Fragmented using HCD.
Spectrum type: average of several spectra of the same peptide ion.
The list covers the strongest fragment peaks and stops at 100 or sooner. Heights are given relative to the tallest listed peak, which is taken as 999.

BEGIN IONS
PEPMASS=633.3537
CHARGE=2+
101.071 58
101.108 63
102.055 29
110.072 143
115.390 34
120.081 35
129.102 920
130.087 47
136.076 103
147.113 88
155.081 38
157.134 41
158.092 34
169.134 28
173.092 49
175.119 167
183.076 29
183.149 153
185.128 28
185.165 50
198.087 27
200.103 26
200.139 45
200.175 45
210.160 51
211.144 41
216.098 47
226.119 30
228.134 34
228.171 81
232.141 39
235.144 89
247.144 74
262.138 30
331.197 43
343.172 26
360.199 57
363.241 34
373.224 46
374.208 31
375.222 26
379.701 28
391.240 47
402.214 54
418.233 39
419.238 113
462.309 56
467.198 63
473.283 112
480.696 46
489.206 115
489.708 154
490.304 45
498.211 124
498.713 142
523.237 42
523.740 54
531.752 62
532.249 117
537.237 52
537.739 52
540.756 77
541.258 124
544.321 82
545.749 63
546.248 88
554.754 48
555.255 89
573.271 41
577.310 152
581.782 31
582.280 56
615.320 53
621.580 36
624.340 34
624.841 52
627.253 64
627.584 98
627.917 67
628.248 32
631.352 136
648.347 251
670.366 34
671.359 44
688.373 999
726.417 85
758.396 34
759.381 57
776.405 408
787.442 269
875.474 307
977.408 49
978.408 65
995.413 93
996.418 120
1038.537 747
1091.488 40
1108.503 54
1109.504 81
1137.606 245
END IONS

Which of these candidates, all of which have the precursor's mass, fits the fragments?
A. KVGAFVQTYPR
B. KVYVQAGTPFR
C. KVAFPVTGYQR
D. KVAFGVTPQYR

Which one? B, KVYVQAGTPFR. How many b and y ions does each candidate match? 4 for A, 10 for B, 4 for C and 4 for D.

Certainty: 99%
Matched peaks: 101.071 = imm. Q; 101.108 = a1; 120.081 = imm. F; 136.076 = imm. Y; 158.092 = y1-NH3; 175.119 = y1; 200.175 = a2; 210.160 = b2-H2O; 211.144 = b2-NH3; 228.171 = b2; 363.241 = a3; 373.224 = b3-H2O; 374.208 = b3-NH3; 379.701 = y7-H2O^2; 402.214 = y3-NH3; 419.238 = y3; 462.309 = a4; 490.304 = b4; 577.310 = y5; 624.841 = precursor-NH3^2; 648.347 = y6; 758.396 = y7-H2O; 759.381 = y7-NH3; 776.405 = y7; 875.474 = y8; 1038.537 = y9; 1137.606 = y10